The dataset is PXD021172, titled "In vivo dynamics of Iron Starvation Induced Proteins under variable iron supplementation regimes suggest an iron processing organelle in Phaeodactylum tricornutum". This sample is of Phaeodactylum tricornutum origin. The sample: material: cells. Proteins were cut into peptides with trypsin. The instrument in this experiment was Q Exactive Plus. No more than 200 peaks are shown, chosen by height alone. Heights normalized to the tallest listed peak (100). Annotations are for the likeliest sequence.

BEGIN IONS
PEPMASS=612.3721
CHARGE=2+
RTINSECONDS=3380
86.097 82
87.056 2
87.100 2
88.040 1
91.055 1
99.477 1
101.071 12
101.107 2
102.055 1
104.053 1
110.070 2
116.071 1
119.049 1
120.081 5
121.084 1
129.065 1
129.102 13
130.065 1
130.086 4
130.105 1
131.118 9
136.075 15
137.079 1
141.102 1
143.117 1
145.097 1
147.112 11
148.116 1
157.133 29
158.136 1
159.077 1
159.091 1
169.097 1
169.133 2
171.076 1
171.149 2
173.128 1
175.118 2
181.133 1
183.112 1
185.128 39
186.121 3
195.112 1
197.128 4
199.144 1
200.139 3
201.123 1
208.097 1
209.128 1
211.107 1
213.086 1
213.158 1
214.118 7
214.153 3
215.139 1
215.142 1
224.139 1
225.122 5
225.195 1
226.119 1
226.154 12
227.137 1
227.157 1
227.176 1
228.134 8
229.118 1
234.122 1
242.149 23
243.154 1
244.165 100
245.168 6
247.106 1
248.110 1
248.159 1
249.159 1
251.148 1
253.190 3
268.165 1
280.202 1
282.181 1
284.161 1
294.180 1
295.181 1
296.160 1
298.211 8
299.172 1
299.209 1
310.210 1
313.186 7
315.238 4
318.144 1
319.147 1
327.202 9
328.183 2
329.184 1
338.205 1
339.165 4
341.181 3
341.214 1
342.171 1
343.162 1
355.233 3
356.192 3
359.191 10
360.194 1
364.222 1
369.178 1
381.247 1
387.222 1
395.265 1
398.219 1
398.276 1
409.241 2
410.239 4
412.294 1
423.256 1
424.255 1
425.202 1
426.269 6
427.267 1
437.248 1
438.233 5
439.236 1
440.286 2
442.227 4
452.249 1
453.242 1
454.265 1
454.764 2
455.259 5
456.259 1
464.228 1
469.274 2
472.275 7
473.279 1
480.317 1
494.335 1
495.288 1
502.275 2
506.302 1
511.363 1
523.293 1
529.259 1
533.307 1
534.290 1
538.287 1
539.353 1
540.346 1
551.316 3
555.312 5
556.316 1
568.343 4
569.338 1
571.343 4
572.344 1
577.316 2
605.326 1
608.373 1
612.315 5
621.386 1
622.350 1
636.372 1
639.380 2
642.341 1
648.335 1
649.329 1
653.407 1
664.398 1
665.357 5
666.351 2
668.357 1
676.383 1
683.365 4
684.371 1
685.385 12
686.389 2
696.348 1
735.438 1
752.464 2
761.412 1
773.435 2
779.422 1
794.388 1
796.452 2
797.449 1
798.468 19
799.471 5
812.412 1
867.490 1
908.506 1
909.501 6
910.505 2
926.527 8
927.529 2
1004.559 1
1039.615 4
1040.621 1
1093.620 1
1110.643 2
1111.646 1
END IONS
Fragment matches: 86.097 [imm. L/I], 87.056 [imm. N], 87.100 [imm. L/I isotope], 88.040 [imm. D], 101.071 [imm. Q], 101.107 [imm. K], 129.102 [y(1)-18], 130.086 [y(1)-17], 130.105 [y(1)-18 isotope], 147.112 [y(1)], 148.116 [y(1) isotope], 157.133 [a(2)], 158.136 [a(2) isotope], 185.128 [b(2)], 186.121 [int. NV-28], 200.139 [int. LN-28], 201.123 [int. ID-28], 213.086 [int. DP], 213.158 [int. VI], 214.118 [int. NV], 214.153 [int. LQ-28], 226.154 [y(2)-18], 227.137 [y(2)-17], 227.157 [y(2)-18 isotope], 228.134 [int. LN], 229.118 [int. ID], 242.149 [int. LQ], 243.154 [int. LQ isotope], 244.165 [y(2)], 245.168 [y(2) isotope], 280.202 [b(3)-18], 298.211 [b(3)], 313.186 [int. ALQ], 327.202 [int. LNV], 328.183 [int. VID], 329.184 [int. VID isotope], 341.181 [y(3)-18], 355.233 [int. LQL], 356.192 [int. QLN], 359.191 [y(3)], 360.194 [y(3) isotope], 398.276 [a(4)], 409.241 [b(4)-17], 426.269 [b(4)], 440.286 [int. LNVI], 442.227 [int. NVID], 454.265 [y(4)-18], 454.764 [y(8)-18^2+], 455.259 [int. QLNV], 456.259 [int. QLNV isotope], 469.274 [int. LQLN], 472.275 [y(4)], 473.279 [y(4) isotope], 539.353 [b(5)], 571.343 [y(5)], 572.344 [y(5) isotope], 636.372 [b(6)-17], 668.357 [y(6)-17], 685.385 [y(6)], 686.389 [y(6) isotope], 735.438 [b(7)-17], 752.464 [b(7)], 798.468 [y(7)], 799.471 [y(7) isotope], 909.501 [y(8)-17], 910.505 [y(8)-17 isotope], 926.527 [y(8)], 927.529 [y(8) isotope], 1039.615 [y(9)], 1040.621 [y(9) isotope], 1093.620 [y(10)-17], 1110.643 [y(10)], 1111.646 [y(10) isotope]
Ranked matches:
1) LALQLNVIDPK | 0.99
Elemental formula: C56H98N14O16
Calculated mass: 1222.7285 Da
Intensity explained: 75%
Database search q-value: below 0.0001
Protein's organism: Phaeodactylum tricornutum
Order not fixed by the main ion series: none
Probably co-isolated: IHFMLTSYAPVISTEK/3 at m/z 612.99, with 251.148 [b(2)], 398.219 [b(3)], 529.259 [b(4)], 577.316 [y(5)], 642.341 [b(5)], 676.383 [y(6)], 773.435 [y(7)]